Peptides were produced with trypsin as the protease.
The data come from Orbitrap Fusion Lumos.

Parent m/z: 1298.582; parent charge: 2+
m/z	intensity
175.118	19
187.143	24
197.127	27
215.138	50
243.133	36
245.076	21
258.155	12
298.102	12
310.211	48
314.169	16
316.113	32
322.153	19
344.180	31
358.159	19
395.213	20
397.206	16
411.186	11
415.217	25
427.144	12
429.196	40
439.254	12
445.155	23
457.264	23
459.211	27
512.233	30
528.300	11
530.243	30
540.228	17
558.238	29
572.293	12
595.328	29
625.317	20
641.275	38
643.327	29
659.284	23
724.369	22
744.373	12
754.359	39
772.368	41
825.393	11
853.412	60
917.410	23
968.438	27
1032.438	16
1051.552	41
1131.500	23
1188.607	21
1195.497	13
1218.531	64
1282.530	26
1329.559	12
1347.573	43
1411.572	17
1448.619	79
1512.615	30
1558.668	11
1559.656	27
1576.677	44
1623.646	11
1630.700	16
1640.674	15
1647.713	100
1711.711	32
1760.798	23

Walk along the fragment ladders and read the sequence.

Precursor neutral mass is 2595.149 Da (m/z 1298.582, charge state 2+).

Series: y; read from: C-terminus; start: water plus a proton (19.018):
y1 175.118: +156.100 = R
y2 322.153: +147.035 = M(+15.99)
y3 459.211: +137.058 = H
y4 572.293: +113.082 = L/I
y? 917.410: +345.117 = a gap, left open
y? 1032.438: +115.028 = D
y? 1195.497: +163.059 = Y
y? 1282.530: +87.033 = S
y? 1411.572: +129.042 = E
y? 1512.615: +101.043 = T
y? 1640.674: +128.059 = Q
y? 1711.711: +71.037 = A
Last y ion to MH+: 884.45 = a gap, left open

b series, read from the N-terminus, starting from a proton (1.007):
b2 215.138: +214.131 = possibly L/I + T
b4 457.264: +242.126 = possibly E + L/I, or K + N
b5 528.300: +71.036 = A
b6 643.327: +115.027 = D
b7 772.368: +129.041 = E

From b 772.368, y 1711.711 and the neutral mass: 113.09 = L/I

Together the steps give {214.131}{242.126}ADELAQTESYD{345.117}LHM[Oxidation]R, with each open stretch written as its mass. Any L could be I.

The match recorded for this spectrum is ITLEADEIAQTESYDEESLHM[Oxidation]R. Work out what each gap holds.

214.131 Da is IT, whose residues add up to 214.132.
242.126 Da is LE, whose residues add up to 242.127.
345.117 Da is EES, whose residues add up to 345.117.
Its calculated mass is 2595.165 Da, and the precursor gives 2595.149.

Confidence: confident, 99%
Matched peaks: {"y_1": 175.12, "a_2": 187.14, "b_2-18": 197.13, "b_2": 215.14, "y_2-64": 258.16, "internal EAD-18": 298.10, "b_3-18": 310.21, "internal LEA": 314.17, "internal EAD": 316.11, "y_2": 322.15, "internal TLE": 344.18, "internal DEI": 358.16, "y_3-64": 395.21, "internal TLEA": 415.22, "internal LEAD": 429.20, "b_4-18": 439.25, "internal EADE": 445.16, "b_4": 457.26, "y_3": 459.21, "b_5": 528.30, "y_4": 572.29, "y_5-64": 595.33, "b_6-18": 625.32, "b_6": 643.33, "y_6-64": 724.37, "a_7": 744.37, "b_7-18": 754.36, "b_7": 772.37, "y_7-64": 853.41, "y_7": 917.41, "y_8-64": 968.44, "y_8": 1032.44, "y_9-64": 1131.50, "y_9": 1195.50, "y_10-64": 1218.53, "y_10": 1282.53, "y_11-64": 1347.57, "y_11": 1411.57, "y_12-64": 1448.62, "y_12": 1512.62, "y_13-64": 1576.68, "y_13-17": 1623.65, "y_13": 1640.67, "y_14-64": 1647.71, "y_14": 1711.71, "y_15-64": 1760.80}